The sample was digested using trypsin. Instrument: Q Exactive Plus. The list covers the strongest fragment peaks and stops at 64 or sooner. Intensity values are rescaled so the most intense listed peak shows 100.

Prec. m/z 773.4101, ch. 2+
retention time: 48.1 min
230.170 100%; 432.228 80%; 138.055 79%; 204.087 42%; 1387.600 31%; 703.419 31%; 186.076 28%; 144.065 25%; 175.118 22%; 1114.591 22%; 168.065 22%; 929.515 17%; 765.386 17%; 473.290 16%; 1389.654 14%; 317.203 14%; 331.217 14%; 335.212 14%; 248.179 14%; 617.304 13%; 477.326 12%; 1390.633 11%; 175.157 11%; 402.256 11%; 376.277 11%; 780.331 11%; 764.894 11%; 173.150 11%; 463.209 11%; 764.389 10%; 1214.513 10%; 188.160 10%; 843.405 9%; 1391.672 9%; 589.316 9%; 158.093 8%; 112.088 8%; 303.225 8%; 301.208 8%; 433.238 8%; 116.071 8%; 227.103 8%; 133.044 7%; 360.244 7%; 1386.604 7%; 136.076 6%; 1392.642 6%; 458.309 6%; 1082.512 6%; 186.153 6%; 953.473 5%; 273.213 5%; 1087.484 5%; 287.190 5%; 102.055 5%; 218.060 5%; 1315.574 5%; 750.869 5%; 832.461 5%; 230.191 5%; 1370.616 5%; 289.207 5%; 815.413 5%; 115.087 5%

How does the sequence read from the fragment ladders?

For precursor m/z 773.4101 and charge 2+: neutral mass 1544.806 Da.

Reading the y ions from the C-terminus, with water plus a proton (19.018) as the start:
y1 376.277: +357.259 = K(+229.16)
y2 477.326: +101.049 = T
y4 703.419: +226.093 = a gap (could be E + P, in either order)
y5 832.461: +129.042 = E
y6 929.515: +97.054 = P
y8 1114.591: +185.076 = a gap (could be A + N, or G + Q, in either order)
Remaining mass between the last y ion and MH+: 431.22 = a gap (could be A + M, or D + S, after taking off the terminal +229.16, in either order)

b-ion series, N-terminus onward, starting at 1.007 (a proton):
b1 317.203: +316.196 = S with the terminal +229.16
b2 432.228: +115.025 = perhaps D
b4 617.304: +185.076 = a gap (could be A + N, or G + Q, in either order)
b6 843.405: +226.101 = a gap (could be E + P, in either order)

From these steps alone: (tmt)-S<115.025><185.076>PE<226.093>TK(tmt).

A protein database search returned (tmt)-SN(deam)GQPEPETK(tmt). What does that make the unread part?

115.025 = N(deam) (calculated 115.027)
185.076 = GQ (calculated 185.080)
226.093 = PE (calculated 226.095)
Peptide mass: 1544.809 Da (calculated).

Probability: 0.99
Explained peaks: 376.277: y1; 477.326: y2; 703.419: y4; 832.461: y5; 929.515: y6; 1114.591: y8; 317.203: b1; 432.228: b2; 617.304: b4; 843.405: b6; 289.207: a1; 589.316: a4; 815.413: a6; 764.894: parent-NH3++; 102.055: imm. E; 230.170: intact tag